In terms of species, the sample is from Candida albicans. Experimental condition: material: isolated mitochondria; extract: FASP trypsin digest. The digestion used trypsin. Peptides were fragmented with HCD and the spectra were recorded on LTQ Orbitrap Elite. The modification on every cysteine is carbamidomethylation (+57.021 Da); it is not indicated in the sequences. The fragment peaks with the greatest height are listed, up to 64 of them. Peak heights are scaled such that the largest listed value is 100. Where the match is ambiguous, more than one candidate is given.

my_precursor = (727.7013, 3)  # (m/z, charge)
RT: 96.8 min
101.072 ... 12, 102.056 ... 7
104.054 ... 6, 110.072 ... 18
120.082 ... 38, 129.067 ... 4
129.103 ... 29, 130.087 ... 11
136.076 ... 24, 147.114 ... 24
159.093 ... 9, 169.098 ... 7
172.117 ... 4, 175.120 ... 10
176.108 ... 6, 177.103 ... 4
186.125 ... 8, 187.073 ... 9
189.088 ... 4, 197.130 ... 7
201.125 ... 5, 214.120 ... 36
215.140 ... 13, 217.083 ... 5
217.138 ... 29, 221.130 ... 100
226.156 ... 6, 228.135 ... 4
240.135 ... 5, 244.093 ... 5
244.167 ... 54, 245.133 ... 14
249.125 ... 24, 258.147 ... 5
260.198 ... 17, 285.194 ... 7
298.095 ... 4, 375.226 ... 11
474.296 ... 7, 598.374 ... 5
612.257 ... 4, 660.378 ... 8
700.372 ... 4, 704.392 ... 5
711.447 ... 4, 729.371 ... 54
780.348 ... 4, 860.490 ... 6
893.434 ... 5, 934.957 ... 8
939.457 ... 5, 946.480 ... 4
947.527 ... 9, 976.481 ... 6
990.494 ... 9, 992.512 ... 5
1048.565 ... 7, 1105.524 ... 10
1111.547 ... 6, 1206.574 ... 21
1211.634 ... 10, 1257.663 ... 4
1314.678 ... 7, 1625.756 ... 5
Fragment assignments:
y2 244.167
F immonium 120.082
b3 214.120
y1-H2O 129.103
y1 147.114
H immonium 110.072
y1-NH3 130.087
y17^2+ 934.957
a3 186.125
E immonium 102.056
y12 1314.678
y2-H2O 226.156
y8 976.481
internal VSA 258.147
internal VSA-H2O 240.135
y11 1257.663
y6 700.372
Peptide: GGVVSAVCHGPAIFENLNDPK [90%]
Mods: only the fixed ones
Elemental formula: C95H149N27O30S
Mass error: +6.2 ppm
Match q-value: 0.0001
From protein: Glyoxalase 3 (GLX3, Q5AF03)
Location: 129-149
Neutral mass: 2180.082 Da
Order taken from the database: G1-V3, S5-H9, P11-I13, F14-E15, N16-D19
Further peaks fit a co-eluting peptide: TFTDSNEWVDLK, 2+, precursor 727.85. Ions: b2 249.125, y2 260.198, y3 375.226, y4 474.296, y5 660.378, y8 990.494, y9 1105.524, y10 1206.574